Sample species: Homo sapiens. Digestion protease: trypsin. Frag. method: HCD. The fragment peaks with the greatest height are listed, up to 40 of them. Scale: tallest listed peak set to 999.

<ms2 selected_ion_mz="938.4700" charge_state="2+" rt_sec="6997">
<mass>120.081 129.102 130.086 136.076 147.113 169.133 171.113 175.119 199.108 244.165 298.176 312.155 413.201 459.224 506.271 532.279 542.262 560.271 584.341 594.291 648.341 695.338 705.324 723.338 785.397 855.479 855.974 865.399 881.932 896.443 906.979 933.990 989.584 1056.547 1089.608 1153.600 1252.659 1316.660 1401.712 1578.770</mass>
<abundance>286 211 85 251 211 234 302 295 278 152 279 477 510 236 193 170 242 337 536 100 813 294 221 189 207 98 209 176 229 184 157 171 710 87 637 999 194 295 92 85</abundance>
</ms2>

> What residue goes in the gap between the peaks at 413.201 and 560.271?
The gap amounts to 147.070; the matching residue is phenylalanine (F) at residue mass 147.068.

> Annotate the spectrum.
* 1153.600 = y11
* 648.341 = y6
* 1089.608 = y11-CH4SO
* 584.341 = y6-CH4SO
* 413.201 = b4
* 312.155 = internal-PVD
* 560.271 = b5
* 171.113 = a2
* 1316.660 = y12
* 695.338 = a6
* 120.081 = F immonium
* 298.176 = b3
* 199.108 = b2
* 136.076 = Y immonium
* 542.262 = b5-H2O
* 459.224 = internal-PVDF
* 705.324 = b6-H2O
* 129.102 = y1-H2O
* 147.113 = y1
* 785.397 = y7
* 506.271 = internal-PSALH
* 723.338 = b6
* 532.279 = a5
* 1056.547 = y10
* 130.086 = y1-NH3
* 1578.770 = y14

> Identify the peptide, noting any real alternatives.
TPVDFYPSALHPSGLM[Oxidation]K
Match probability: 0.99

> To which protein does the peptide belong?
Protein PRRC2B (PRRC2B, Q5JSZ5), residues 690 to 706.

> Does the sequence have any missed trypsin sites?
Zero.

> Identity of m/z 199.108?
The peak at m/z 199.108 comes from b2, that is, the first 2 residues (TP), charge 1+.